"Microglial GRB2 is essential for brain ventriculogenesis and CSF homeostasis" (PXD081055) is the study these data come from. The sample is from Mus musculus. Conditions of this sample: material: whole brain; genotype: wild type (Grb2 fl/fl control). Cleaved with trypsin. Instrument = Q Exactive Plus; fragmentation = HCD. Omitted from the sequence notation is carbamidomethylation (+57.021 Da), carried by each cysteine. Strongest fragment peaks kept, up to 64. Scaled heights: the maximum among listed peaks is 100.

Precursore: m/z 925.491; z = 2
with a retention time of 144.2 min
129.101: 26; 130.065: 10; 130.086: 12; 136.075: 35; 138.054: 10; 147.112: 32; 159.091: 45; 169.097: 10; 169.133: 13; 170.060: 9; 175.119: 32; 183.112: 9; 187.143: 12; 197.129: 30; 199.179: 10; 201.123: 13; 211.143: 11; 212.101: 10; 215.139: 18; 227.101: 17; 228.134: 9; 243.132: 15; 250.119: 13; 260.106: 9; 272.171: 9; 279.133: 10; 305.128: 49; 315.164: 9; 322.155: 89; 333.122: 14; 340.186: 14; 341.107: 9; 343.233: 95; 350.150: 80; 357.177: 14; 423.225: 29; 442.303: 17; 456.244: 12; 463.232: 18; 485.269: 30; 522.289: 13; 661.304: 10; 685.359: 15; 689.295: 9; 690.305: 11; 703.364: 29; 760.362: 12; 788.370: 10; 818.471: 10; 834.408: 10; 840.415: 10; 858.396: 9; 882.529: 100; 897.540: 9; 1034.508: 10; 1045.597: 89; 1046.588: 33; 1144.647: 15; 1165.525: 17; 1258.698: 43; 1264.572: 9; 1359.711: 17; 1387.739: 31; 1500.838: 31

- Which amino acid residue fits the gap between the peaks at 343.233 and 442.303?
  The gap is 99.070, which matches valine (V), residue mass 99.068.

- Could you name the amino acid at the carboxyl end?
  Lysine, written K.

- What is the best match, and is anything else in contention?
  WYLENVYPELTVPVK
Reliability: almost certain, 99%

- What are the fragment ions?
  y8 882.529
y3 343.233
a2 322.155
y9 1045.597
b2 350.150
immonium W 159.091
y11 1258.698
immonium Y 136.075
y1 147.112
y12 1387.739
y13 1500.838
internal VP 197.129
y1-H2O 129.101
internal LT 215.139
b3 463.232
internal PE 227.101
y4 442.303
y10 1144.647
internal LE 243.132
y12-H2O^2 685.359
internal PEL 340.186
internal LEN 357.177
internal VP-CO 169.133
internal TV 201.123
internal LENV 456.244
y1-NH3 130.086
internal LT-CO 187.143
b6-NH3 788.370
b5-NH3 689.295
internal TV-H2O 183.112

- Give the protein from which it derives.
  Polypeptide N-acetylgalactosaminyltransferase 16 (Galnt16, Q9JJ61), residues 414 to 428.

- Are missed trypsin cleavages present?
  No missed cleavages.